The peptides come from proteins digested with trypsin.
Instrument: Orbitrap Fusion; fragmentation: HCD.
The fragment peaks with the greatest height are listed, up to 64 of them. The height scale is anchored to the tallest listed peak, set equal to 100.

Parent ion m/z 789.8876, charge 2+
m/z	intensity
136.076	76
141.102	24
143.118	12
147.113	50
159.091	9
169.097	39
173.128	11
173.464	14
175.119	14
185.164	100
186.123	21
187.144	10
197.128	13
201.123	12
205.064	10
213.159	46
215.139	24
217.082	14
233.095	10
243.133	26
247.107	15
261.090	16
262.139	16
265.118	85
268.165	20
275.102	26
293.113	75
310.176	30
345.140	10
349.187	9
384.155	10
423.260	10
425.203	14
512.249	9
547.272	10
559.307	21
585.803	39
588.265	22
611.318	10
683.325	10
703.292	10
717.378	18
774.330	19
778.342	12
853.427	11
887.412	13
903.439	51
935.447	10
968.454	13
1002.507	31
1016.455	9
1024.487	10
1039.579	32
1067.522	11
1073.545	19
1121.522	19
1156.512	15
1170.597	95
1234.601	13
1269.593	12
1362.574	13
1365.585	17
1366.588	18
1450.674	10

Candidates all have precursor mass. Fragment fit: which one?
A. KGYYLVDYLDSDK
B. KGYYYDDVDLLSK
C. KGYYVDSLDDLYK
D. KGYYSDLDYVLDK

C, i.e. KGYYVDSLDDLYK. The counts of b and y ions that match are 8 for A, 6 for B, 13 for C and 7 for D.

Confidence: 0.99
What each peak is:
- 147.113: y1
- 310.176: y2
- 423.260: y3
- 853.427: y7
- 968.454: y8
- 1067.522: y9
- 1450.674: y12
- 186.123: b2
- 349.187: b3
- 512.249: b4
- 611.318: b5
- 1156.512: b10
- 1269.593: b11
- 169.097: b2-17
- 384.155: int GYY
- 136.076: Imm-Y
Likely co-fragmented peptide: EYIPAVGEGIEEAAK [z=2] - b2 293.113, y5 547.272, y7 717.378, y9 903.439, y10 1002.507, y11 1073.545, y12 1170.597